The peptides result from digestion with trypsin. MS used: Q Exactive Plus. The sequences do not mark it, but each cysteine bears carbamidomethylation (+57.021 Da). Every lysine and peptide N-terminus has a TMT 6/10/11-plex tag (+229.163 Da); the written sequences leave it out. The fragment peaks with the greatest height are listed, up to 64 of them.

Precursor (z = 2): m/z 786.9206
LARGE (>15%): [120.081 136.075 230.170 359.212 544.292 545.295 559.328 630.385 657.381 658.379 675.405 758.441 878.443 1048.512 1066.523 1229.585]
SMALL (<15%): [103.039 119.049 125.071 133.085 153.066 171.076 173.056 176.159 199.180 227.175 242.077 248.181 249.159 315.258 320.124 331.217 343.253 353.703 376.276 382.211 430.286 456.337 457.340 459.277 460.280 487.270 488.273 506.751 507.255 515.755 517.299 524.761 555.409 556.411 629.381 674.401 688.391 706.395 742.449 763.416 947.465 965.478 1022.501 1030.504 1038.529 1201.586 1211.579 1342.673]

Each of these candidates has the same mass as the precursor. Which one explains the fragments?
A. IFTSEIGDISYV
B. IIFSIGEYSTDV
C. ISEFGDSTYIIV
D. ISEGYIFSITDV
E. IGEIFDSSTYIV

C
Matched b and y ions by option: 1 for A, 2 for B, 10 for C, 3 for D and 2 for E.

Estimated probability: 0.99
Assignments: 120.081 Imm-F | 136.075 Imm-Y | 230.170 cleaved tag | 315.258 a1 | 320.124 int FGD | 343.253 b1 | 430.286 b2 | 559.328 b3 | 688.391 b4-H2O | 706.395 b4 | 763.416 b5 | 878.443 b6 | 947.465 b7-H2O | 965.478 b7 | 1038.529 a8 | 1048.512 b8-H2O | 1066.523 b8 | 1201.586 a9 | 1211.579 b9-H2O | 1229.585 b9 | 1342.673 b10